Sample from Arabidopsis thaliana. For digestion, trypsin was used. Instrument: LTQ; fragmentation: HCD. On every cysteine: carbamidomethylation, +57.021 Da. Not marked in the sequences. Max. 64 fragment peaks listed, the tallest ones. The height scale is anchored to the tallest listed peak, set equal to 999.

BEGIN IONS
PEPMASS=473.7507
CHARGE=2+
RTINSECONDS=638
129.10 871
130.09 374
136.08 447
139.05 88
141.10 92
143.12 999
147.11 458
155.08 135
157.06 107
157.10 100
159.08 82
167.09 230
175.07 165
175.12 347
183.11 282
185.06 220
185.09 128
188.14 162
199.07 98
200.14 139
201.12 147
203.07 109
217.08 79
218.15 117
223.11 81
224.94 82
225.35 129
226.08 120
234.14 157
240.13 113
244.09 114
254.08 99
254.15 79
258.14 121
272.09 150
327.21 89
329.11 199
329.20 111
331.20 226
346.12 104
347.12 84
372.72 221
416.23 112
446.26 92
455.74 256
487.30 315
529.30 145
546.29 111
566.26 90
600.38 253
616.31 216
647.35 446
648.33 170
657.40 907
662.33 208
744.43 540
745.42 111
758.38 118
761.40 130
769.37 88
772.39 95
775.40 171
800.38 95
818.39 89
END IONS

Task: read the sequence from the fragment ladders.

At charge 2+, a precursor m/z of 473.7507 gives a neutral mass of 945.487 Da.

Here is the y series, read from the C-terminus and starting from water plus a proton (19.018):
y1 147.11: +128.09 = K
y2 234.14: +87.03 = S
y3 331.20: +97.06 = P
y4 487.30: +156.10 = R
y5 600.38: +113.08 = L/I
y6 657.40: +57.02 = G
y7 744.43: +87.03 = S
Whole peptide (MH+) minus the last y ion: 202.06 = possibly A + M, or D + S (order not shown)

b ladder from the N-terminus, baseline proton = 1.007:
b2 203.07: +202.06 = possibly A + M, or D + S (order not shown)
b4 347.12: +144.05 = possibly G + S (order not shown)
b6 616.31: +269.19 = possibly L/I + R (order not shown)
b8 800.38: +184.07 = possibly P + S (order not shown)
Last b ion to MH+ minus water: 128.10 = K

These steps get as far as {202.06}SGLRPSK, leaving the gaps open. Mass does not tell L from I, so L stands for either.

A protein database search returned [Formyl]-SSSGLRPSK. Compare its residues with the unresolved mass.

[Formyl]-SS weighs 202.059, for the gap of 202.06.
Calculated mass 945.488 Da; observed 945.487 Da.

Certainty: 0.85
Annotated peaks: 129.10 y(1)-H2O, 130.09 y(1)-NH3, 147.11 y(1), 175.07 a(2), 185.06 b(2)-H2O, 203.07 b(2), 234.14 y(2), 240.13 int SGL-H2O, 258.14 int SGL, 272.09 b(3)-H2O, 327.21 int GLR, 329.11 b(4)-H2O, 329.20 y(6)++, 331.20 y(3), 347.12 b(4), 372.72 y(7)++, 416.23 y(8)++, 487.30 y(4), 600.38 y(5), 616.31 b(6), 657.40 y(6), 744.43 y(7), 772.39 a(8), 800.38 b(8)